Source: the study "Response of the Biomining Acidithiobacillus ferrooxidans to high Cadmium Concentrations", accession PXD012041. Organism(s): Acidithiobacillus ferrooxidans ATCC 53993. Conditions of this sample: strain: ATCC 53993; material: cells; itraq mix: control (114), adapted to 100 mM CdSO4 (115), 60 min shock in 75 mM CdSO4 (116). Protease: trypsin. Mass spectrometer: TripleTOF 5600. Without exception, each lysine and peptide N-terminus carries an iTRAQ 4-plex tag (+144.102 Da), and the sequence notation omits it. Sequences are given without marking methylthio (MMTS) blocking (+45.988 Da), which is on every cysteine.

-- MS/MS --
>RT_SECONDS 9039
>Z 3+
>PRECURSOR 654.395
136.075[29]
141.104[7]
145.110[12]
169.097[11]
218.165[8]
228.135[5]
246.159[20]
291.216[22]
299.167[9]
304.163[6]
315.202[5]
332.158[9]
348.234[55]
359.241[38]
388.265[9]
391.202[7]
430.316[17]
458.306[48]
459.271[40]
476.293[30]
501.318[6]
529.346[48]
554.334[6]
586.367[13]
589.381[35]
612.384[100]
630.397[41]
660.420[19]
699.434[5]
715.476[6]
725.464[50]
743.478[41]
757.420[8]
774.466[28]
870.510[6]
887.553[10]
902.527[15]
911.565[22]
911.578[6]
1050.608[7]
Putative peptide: TLVATLPAYLNALQGK, probability 0.99
Mods: only the fixed ones
Molecular formula: C85[13C]6H153N21[15N]2O24
Explained intensity: 89%
Cleavages seen: 14 of 15
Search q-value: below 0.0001
From protein: Protein translocase subunit SecA (secA, B5ELD9)
Location: 109-124
Species: Acidithiobacillus ferrooxidans
Observed mass: 1960.163 Da
Peak annotations: imm(Y) at 136.075; internal PA-28 at 141.104; tag ion at 145.110; internal PA at 169.097; a1 at 218.165; internal LN at 228.135; b1 at 246.159; y1 at 291.216; internal PAY at 332.158; y2 at 348.234; b2 at 359.241; a3 at 430.316; b3 at 458.306; y3-17 at 459.271; y3 at 476.293; b4 at 529.346; y4 at 589.381; b5-18 at 612.384; b5 at 630.397; y5 at 660.420; b6-18 at 725.464; b6 at 743.478; y6-17 at 757.420; y6 at 774.466; y7-17 at 870.510; y7 at 887.553; b8 at 911.565; y8 at 1050.608